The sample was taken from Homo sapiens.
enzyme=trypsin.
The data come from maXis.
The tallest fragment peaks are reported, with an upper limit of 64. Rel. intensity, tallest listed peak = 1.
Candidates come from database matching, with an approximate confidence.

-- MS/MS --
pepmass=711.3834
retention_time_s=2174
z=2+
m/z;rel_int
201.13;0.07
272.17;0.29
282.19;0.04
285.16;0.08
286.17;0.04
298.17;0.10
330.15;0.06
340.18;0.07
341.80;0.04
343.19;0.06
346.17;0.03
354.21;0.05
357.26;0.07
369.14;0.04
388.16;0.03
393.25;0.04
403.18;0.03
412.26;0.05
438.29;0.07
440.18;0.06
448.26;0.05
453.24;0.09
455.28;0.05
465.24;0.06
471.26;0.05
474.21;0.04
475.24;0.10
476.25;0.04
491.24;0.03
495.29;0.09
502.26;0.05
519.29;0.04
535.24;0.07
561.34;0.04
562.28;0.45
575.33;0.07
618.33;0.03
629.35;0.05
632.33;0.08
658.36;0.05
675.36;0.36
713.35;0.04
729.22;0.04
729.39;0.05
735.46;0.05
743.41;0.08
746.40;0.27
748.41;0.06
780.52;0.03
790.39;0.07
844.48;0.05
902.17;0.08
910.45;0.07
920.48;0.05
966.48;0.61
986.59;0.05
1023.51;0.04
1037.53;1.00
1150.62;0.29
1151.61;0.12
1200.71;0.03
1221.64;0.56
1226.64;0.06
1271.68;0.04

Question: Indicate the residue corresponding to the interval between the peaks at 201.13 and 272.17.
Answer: With a residue mass of 71.04, alanine (A) matches the gap of 71.04.

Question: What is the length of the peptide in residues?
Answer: Residues: 14.

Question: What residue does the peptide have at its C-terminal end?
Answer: R, that is, arginine.

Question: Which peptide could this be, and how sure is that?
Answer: TVAIAGYALAQMGR
Estimated probability: 0.99
Next best: none in contention

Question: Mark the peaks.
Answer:
201.13: b(2)
272.17: b(3)
474.21: y(4)-NH3
475.24: y(9)-NH3^2
491.24: y(4)
495.29: b(6)-H2O
562.28: y(5)
658.36: b(7)-H2O
675.36: y(6)
729.39: b(8)-H2O
746.40: y(7)
966.48: y(9)
1037.53: y(10)
1150.62: y(11)
1221.64: y(12)

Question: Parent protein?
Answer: Complement C3 (C3, P01024), residues 1188 to 1201.

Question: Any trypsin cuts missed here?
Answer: It has none.